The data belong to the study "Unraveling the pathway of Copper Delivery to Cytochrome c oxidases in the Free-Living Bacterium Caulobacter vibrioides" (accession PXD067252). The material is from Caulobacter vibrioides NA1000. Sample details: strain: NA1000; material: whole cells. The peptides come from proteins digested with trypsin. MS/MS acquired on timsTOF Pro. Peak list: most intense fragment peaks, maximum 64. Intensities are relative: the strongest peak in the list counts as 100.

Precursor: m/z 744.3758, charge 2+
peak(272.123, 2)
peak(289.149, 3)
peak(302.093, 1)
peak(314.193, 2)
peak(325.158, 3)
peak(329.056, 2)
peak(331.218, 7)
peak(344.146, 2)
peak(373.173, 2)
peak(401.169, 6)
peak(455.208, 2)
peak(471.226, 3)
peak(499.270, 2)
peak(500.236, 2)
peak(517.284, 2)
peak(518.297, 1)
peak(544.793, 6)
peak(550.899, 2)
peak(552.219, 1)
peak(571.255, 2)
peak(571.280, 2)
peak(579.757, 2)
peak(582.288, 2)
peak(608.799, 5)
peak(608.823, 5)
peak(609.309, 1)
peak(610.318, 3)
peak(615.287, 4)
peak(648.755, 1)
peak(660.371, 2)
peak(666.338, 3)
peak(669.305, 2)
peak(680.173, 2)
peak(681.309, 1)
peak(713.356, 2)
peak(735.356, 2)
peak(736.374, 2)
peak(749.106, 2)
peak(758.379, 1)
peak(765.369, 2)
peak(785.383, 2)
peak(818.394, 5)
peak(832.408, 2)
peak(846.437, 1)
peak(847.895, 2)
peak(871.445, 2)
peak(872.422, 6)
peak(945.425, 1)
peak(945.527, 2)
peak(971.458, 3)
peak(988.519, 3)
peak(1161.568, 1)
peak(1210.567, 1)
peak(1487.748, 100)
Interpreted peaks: [(331.218, "y2+ +RR"), (517.284, "y4+ +AD"), (988.519, "y9+"), (608.823, "y11++ +Q[Deamidated]V"), (666.338, "y12++ +D"), (272.123, "b3+ +VGD"), (401.169, "b4+ +Q[Deamidated]"), (500.236, "b5+ +V"), (971.458, "b10+"), (314.193, "y2-NH3+"), (499.270, "y4-H2O+"), (615.287, "y5-NH3+"), (713.356, "y6-H2O+"), (871.445, "y8-H2O+"), (872.422, "y8-NH3+"), (582.288, "b6-NH3+"), (373.173, "a4+"), (735.356, "precursor-H2O++"), (1487.748, "precursor+"), (344.146, "DQ[Deamidated]V internal")]
What it could be:
- VGDQ[Deamidated]VVASVDADRR (0.85)
Modified residues: deamidation on Q4
Elemental formula: C60H102N20O24
Precursor mass error: -0.4 ppm
Cleavages seen: 6 of 13
Order not fixed by the main ion series: V1-G2, V6-D10, A11-D12